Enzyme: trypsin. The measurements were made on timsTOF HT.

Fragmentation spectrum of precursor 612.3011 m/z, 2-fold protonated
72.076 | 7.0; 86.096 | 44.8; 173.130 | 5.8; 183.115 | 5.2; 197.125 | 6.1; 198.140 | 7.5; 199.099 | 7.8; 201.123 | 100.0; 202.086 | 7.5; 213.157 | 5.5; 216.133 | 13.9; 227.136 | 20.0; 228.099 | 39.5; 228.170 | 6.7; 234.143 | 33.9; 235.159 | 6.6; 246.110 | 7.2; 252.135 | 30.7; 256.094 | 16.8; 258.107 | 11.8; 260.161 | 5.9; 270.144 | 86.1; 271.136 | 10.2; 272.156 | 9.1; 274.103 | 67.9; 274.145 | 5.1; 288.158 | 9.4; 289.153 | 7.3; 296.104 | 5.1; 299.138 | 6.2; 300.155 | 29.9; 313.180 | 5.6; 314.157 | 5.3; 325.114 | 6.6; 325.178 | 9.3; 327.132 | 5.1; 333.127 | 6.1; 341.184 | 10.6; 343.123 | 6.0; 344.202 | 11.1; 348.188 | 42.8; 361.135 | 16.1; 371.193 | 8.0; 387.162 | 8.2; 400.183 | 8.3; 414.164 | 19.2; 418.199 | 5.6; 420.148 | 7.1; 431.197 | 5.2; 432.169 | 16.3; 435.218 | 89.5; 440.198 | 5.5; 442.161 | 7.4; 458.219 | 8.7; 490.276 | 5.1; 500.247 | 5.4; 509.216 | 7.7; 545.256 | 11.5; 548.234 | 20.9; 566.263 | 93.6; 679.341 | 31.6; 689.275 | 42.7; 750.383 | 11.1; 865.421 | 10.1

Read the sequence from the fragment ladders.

The neutral mass of the precursor (m/z 612.3011, 2+) is 1222.588 Da.

y series from the C-terminal end, starting value H2O + H+ (19.018):
y2 234.143: +215.125 = maybe K + S; order not shown
y3 348.188: +114.045 = N
y4 435.218: +87.030 = S
y5 566.263: +131.045 = M
y6 679.341: +113.078 = L/I
y7 750.383: +71.042 = A
y8 865.421: +115.038 = D
Delta mass, final y ion to intact peptide (MH+): 358.17 = residues not identified by this step

Stepping through the b ions from the N-terminus, beginning from a proton (1.007):
b2 201.123: +200.116 = maybe L/I + S, or T + V; order not shown
b3 288.158: +87.035 = S
b ion 545.256: +257.098 = maybe A + W, or C(+57.02) + P, or E + Q; order not shown

Given the precursor mass, the b ion at 288.158 and the y ion at 865.421 break bonds that are 71.02 apart: A

Putting the steps together: {200.116}SADALMSN{215.125}. This is not a full sequence. Leu and Ile weigh the same, so both are written L.

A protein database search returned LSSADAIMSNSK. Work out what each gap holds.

The gap of 200.116 is LS, calculated 200.116.
The gap of 215.125 is SK, calculated 215.127.
The whole peptide comes to 1222.586 Da, against 1222.588 measured.

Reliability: very high, 99%
What each peak is:
ion	m/z
y2 +SK	234.14
y3 +N	348.19
y4 +S	435.22
y5 +M	566.26
y6 +I	679.34
y7 +A	750.38
y8 +D	865.42
b2 +LS	201.12
b3 +S	288.16
b6 +ADA	545.26
y2-H2O	216.13
y4-NH3	418.20
b2-H2O	183.12
b3-H2O	270.14
b4-H2O	341.18
a2	173.13
a3	260.16
int SSA-H2O	228.10
int SSA	246.11
int SAD-H2O	256.09
int ADA	258.11
int SAD	274.10
int DAI	300.16
int SSAD	361.14
int ADAI	371.19
int DAIM	431.20
Imm-L/I	86.10